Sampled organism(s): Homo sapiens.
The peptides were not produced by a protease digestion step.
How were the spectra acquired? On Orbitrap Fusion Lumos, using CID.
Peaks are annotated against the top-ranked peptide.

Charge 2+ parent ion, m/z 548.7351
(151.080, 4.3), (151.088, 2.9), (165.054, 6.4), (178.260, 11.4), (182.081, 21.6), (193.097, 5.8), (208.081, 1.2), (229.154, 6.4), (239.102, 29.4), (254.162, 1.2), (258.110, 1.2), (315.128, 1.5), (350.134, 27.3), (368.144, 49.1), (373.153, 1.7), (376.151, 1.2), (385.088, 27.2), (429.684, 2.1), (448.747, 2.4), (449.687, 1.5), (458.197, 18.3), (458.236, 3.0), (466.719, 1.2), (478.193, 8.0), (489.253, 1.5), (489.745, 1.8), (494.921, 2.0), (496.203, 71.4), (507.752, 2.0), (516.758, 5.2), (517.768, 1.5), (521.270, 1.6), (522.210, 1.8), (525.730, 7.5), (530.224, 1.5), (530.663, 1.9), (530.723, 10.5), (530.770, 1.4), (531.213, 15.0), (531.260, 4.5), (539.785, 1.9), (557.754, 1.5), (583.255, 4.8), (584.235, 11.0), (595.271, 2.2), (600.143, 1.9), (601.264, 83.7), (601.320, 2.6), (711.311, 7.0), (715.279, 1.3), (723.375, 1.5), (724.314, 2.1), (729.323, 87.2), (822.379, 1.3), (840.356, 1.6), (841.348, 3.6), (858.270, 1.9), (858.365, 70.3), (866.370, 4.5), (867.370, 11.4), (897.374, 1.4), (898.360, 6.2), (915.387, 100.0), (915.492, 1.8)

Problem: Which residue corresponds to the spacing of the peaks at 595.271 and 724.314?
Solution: The observed gap, 129.043, agrees with the residue mass of glutamate (E), 129.043.

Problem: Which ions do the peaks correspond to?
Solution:
m/z 182.081: y1
m/z 239.102: y2
m/z 258.110: QE internal
m/z 315.128: QEG internal
m/z 350.134: y3-H2O
m/z 368.144: y3
m/z 373.153: b3
m/z 376.151: M[Oxidation]EV internal
m/z 478.193: y4-H2O
m/z 496.203: y4
m/z 583.255: b5-H2O
m/z 584.235: b5-NH3
m/z 595.271: y5
m/z 601.264: b5
m/z 711.311: b6-H2O
m/z 724.314: y6
m/z 729.323: b6
m/z 840.356: b7-H2O
m/z 858.365: b7
m/z 897.374: b8-H2O
m/z 898.360: b8-NH3
m/z 915.387: b8

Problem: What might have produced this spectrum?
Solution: {"QPM[Oxidation]EVQEGY": "very high, 99%"}

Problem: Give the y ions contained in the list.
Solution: y1, y2, y3, y4, y5 and y6.